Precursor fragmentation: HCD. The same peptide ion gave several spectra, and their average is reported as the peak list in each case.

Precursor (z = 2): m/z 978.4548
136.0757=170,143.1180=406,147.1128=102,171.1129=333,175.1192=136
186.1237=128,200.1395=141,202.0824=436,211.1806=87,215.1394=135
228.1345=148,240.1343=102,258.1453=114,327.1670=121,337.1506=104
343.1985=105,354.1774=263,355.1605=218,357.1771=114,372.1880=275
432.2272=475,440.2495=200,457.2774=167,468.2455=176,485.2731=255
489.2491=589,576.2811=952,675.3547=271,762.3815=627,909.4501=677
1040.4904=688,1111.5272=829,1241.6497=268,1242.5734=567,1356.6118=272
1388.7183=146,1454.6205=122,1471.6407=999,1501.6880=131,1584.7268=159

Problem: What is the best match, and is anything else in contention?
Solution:
1) GISNLN(+0.98)NMAMFSVSGPGMK (confidence 0.95)
2) GISNLNN(+0.98)MAMFSVSGPGMK (confidence 0.05)

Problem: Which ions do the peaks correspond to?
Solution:
143.1180  a2
147.1128  y1
171.1129  b2
200.1395  int. NL-CO
202.0824  int. SN
228.1345  int. NL
240.1343  b3-H2O
258.1453  b3
354.1774  b4-H2O
355.1605  b4-NH3
372.1880  b4
432.2272  y4
457.2774  a5
468.2455  b5-NH3
485.2731  b5
489.2491  y5
576.2811  y6
675.3547  y7
762.3815  y8
909.4501  y9
1040.4904  y10
1111.5272  y11
1242.5734  y12
1356.6118  y13
1454.6205  y14-NH3
1471.6407  y14
1584.7268  y15

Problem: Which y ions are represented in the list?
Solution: y1, y4, y5, y6, y7, y8, y9, y10, y11, y12, y13, y14 and y15.

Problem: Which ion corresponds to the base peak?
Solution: m/z: 1471.6407 | Ion: y14 | Description: the last 14 residues (NNMAMFSVSGPGMK), charge 1+